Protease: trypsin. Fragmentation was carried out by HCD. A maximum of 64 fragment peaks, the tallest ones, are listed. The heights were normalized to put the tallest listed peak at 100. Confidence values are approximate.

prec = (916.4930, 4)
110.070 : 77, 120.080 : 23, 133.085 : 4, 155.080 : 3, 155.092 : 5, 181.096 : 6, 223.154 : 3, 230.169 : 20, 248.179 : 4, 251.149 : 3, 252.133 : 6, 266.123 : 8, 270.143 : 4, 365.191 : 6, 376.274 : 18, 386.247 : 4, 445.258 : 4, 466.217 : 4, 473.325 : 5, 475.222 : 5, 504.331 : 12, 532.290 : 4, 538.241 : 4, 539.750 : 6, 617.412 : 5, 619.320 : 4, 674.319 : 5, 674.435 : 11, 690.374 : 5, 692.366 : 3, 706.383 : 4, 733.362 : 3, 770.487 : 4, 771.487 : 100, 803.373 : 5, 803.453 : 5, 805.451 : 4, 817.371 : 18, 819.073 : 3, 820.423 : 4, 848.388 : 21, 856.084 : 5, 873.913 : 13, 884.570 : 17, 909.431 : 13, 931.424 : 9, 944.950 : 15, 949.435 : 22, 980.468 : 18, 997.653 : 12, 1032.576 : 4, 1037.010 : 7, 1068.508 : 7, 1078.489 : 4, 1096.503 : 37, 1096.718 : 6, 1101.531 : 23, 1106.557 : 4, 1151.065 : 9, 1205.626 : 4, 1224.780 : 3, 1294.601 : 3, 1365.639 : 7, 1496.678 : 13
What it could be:
1. [TMT6plex]-SQSSNDTFPTAMHIAAALEVHQVLLPGLQK[TMT6plex] at M+1 | tentative, 55%
2. [TMT6plex]-SQSSNDTFPTAMHIAAAIEVHEVLLPGLQK[TMT6plex] | speculative, 35%
The evidence is split between these peptides.
Marked peaks under the best match: immonium H at 110.070; immonium F at 120.080; internal-PG at 155.080; internal-HI-CO at 223.154; cleaved tag at 230.169; internal-HI at 251.149; internal-PTA-H2O at 252.133; internal-HQ at 266.123; internal-PTA at 270.143; internal-VHQ at 365.191; y1 at 376.274; y5++ at 386.247; b2 at 445.258; y2 at 504.331; b3 at 532.290; internal-PTAMH at 538.241; y3 at 617.412; b4 at 619.320; y4 at 674.435; b5 at 733.362; y5 at 771.487; b13++ at 817.371; b6 at 848.388; b22+++ at 856.084; b14++ at 873.913; y6 at 884.570; b15++ at 909.431; b7-H2O at 931.424; b16++ at 944.950; b7 at 949.435; b17++ at 980.468; y7 at 997.653; b18++ at 1037.010; a8 at 1068.508; b8-H2O at 1078.489; b8 at 1096.503; y8 at 1096.718; b19++ at 1101.531; b20++ at 1151.065; y9 at 1224.780; b10 at 1294.601; b11 at 1365.639; b12 at 1496.678